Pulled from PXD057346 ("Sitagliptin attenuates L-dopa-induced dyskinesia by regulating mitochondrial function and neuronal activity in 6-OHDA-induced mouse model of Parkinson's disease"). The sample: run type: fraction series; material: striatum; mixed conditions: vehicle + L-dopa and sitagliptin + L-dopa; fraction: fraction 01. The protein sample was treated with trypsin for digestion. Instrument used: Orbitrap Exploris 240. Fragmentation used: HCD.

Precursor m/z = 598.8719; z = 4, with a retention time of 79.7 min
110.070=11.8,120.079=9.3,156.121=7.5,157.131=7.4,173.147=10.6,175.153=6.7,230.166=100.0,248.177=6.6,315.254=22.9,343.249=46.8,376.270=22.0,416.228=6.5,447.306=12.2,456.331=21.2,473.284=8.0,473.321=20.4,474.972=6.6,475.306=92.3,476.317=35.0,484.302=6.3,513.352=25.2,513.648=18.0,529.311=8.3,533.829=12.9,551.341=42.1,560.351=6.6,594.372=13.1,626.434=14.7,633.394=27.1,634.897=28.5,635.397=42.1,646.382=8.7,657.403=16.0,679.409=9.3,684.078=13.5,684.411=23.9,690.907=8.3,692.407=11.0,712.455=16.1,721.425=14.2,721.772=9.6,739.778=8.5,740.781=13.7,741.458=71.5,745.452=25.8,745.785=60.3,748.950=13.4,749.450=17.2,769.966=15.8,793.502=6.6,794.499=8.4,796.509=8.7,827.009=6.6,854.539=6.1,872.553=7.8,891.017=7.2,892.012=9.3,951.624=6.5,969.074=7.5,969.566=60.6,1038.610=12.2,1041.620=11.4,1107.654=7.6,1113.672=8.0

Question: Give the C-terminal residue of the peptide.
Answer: K, that is, lysine.

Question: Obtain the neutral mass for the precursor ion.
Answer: Take the m/z, subtract 1.00728, multiply what remains by 4, and you get 2391.458 Da.

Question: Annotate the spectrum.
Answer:
- y1 +K(+229.16), 376.270
- y2 +A, 447.306
- y3 +F, 594.372
- y4 +K(+229.16), 951.624
- y4 2+, 476.317
- y5 2+ +D, 533.829
- y6 2+ +K(+229.16), 712.455
- y6 3+, 475.306
- y7 2+ +N(+0.98), 769.966
- y7 3+, 513.648
- y8 3+ +I, 551.341
- y11 2+ +GID, 969.074
- y11 3+, 646.382
- y12 3+ +I, 684.078
- b1 +(+229.16)-I, 343.249
- b2 +I, 456.331
- b3 +G, 513.352
- b4 +I, 626.434
- b5 +D, 741.458
- b6 +I, 854.539
- b7 +N(+0.98), 969.566
- b9 2+ +K(+229.16)D, 721.425
- a1, 315.254
- internal-N(+0.98)K(+229.16), 473.284
- immonium F, 120.079
- whole tag, 230.166
- y12 3+ isotope, 684.411

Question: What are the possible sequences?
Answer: (+229.16)-IIGIDIN(+0.98)K(+229.16)DK(+229.16)FAK(+229.16) (prob. 99%)